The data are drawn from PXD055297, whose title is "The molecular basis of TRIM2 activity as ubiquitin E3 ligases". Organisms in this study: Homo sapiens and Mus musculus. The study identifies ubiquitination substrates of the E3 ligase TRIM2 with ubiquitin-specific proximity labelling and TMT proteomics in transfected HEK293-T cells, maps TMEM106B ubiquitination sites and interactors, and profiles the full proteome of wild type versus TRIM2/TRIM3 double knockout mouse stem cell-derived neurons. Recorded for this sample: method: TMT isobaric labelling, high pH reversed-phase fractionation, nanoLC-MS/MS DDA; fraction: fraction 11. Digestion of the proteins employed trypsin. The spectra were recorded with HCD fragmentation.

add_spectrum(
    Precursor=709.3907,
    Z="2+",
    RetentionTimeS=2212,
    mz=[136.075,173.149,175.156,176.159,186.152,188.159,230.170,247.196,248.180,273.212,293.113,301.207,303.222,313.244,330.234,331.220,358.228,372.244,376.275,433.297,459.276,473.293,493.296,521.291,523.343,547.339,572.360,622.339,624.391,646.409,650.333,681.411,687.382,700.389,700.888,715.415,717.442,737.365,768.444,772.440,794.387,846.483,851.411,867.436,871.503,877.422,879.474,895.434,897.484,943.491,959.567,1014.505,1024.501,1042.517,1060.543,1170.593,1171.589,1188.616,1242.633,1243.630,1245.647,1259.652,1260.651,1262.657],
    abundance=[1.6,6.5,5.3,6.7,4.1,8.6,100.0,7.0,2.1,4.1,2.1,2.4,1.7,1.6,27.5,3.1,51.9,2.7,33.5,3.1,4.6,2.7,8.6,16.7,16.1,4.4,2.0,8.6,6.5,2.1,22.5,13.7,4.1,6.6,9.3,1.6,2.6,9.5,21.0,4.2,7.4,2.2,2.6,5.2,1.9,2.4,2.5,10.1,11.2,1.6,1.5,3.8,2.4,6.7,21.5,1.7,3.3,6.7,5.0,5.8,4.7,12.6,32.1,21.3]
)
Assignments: 136.075 immonium Y, 230.170 intact tag, 293.113 internal YE, 330.234 a1, 358.228 b1, 376.275 y1, 493.296 a2, 521.291 b2, 523.343 y2, 622.339 a3, 624.391 y3, 650.333 b3, 681.411 y4, 700.389 precursor-18^2, 700.888 precursor-18^2+i, 737.365 b4, 768.444 y5, 794.387 b5, 867.436 a6, 877.422 b6-18, 879.474 y6-18, 895.434 b6, 897.484 y6, 1060.543 y7
Sequence: [+229.1629]-QYESGTFK[+229.1629]
Confidence: 0.99
Elemental formula: C59[13C]8H102N12[15N]2O19 | Calculated monoisotopic mass: 1416.7655 Da | Cleavages seen: 7 of 7 | Protein match: Uridine 5'-monophosphate synthase (Umps, P13439) | Location: 325-332 | Species: Mus musculus | Residues the ladder does not order: none